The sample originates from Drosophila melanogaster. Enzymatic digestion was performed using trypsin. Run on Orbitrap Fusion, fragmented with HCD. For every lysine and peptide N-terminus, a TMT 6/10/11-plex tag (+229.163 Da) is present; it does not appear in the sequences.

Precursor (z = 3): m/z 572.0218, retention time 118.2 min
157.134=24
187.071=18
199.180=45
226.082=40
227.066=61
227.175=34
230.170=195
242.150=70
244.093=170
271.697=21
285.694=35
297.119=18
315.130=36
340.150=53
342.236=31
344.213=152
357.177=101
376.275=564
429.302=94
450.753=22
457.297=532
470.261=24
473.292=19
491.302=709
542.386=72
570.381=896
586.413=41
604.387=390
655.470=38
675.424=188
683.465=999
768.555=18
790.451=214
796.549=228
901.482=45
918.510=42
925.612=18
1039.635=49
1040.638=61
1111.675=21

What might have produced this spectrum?
NLILLQDALDK
Probability correct: 0.99

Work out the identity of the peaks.
683.47 (b4) | 570.38 (b3) | 491.30 (y2) | 376.28 (y1) | 457.30 (b2) | 604.39 (y3) | 796.55 (b5) | 790.45 (y5) | 230.17 (whole tag) | 675.42 (y4) | 244.09 (int QD) | 344.21 (b1) | 357.18 (int LQD) | 429.30 (a2) | 542.39 (a3) | 242.15 (int LQ) | 1040.64 (b7 iso1) | 1039.64 (b7) | 901.48 (y6-17) | 199.18 (int LI-28) | 918.51 (y6) | 655.47 (a4) | 315.13 (int QDA) | 227.18 (int LI) | 470.26 (int LLQD) | 450.75 (y6-18(2+)) | 473.29 (y2-18) | 187.07 (int DA) | 768.56 (a5)